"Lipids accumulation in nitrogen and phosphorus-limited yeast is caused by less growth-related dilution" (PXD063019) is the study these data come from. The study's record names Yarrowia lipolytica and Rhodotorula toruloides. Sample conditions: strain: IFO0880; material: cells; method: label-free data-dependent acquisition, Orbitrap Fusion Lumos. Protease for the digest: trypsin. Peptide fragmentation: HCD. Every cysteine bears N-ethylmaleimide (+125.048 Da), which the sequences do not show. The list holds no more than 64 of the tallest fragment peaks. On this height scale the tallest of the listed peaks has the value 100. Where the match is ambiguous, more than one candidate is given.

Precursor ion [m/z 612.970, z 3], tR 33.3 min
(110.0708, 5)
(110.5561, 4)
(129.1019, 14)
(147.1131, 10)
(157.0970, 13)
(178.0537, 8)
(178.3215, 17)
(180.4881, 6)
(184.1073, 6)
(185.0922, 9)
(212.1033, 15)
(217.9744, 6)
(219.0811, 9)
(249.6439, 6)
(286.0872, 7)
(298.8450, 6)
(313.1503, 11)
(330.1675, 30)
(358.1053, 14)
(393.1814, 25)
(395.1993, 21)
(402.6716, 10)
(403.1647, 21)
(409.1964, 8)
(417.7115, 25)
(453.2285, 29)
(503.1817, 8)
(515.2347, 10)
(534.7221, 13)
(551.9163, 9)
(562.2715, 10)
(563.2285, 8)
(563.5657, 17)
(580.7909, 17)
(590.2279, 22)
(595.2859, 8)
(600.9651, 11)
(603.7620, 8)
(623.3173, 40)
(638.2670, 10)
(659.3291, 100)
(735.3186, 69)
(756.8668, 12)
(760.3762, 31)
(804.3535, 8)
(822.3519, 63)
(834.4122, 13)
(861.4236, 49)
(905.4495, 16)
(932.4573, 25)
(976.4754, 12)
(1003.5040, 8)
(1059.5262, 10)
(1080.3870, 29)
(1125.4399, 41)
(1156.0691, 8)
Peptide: LPNPSNPNAATTPSYHR
Match confidence: 0.98
Competing matches: none found
Modifications: none; Matched intensity: 34%; Bonds covered: 8 of 16; Neutral mass: 1835.888 Da
Ions assigned: imm. H (110.0708), y5++ (330.1675), y4 (562.2715), b6 (623.3173), y5 (659.3291), y14++ (756.8668), y6 (760.3762), b8 (834.4122), y7 (861.4236), b9 (905.4495), y8 (932.4573), y9 (1003.5040), b11-H2O (1059.5262)